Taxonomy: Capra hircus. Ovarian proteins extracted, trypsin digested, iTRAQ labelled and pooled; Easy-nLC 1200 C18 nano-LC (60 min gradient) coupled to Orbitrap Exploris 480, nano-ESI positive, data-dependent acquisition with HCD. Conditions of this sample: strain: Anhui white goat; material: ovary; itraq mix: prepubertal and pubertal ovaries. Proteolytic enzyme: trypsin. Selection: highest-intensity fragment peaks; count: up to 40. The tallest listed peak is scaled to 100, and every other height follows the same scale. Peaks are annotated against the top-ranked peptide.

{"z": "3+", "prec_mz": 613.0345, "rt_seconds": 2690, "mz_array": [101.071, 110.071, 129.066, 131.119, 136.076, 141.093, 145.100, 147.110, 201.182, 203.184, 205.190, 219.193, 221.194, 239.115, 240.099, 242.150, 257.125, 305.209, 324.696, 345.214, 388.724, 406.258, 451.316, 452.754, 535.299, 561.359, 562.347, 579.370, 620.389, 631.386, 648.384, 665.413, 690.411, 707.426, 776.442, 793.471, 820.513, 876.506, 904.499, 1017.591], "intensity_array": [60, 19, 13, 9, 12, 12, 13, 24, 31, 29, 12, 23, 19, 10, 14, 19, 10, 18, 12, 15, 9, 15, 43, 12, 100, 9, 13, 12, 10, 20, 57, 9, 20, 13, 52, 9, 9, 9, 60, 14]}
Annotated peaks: 451.316 (y1), 579.370 (y2), 707.426 (y3), 820.513 (y4), 406.258 (b1), 535.299 (b2), 648.384 (b3), 776.442 (b4), 904.499 (b5), 1017.591 (b6), 561.359 (y2-H2O), 562.347 (y2-NH3), 690.411 (y3-NH3), 620.389 (a3), 876.506 (a5), 242.150 (internal-LQ), 257.125 (internal-QQ), 101.071 (Imm-Q), 305.209 (cleaved tag)
Potential peptides:
- (itraq8)-TELQQLIQQK(itraq8), 99%
Mods: an iTRAQ 8-plex tag on the N-terminus and an iTRAQ 8-plex tag on K10 | Elemental formula: C67[13C]14H141N21[15N]2O24 | Monoisotopic mass: 1836.0930 Da | Explained intensity: 62% | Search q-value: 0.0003 | Protein match: non-specific serine/threonine protein kinase (PIK3R4, A0A452G5E1) | Organism: Capra hircus | Neutral mass: 1836.082 Da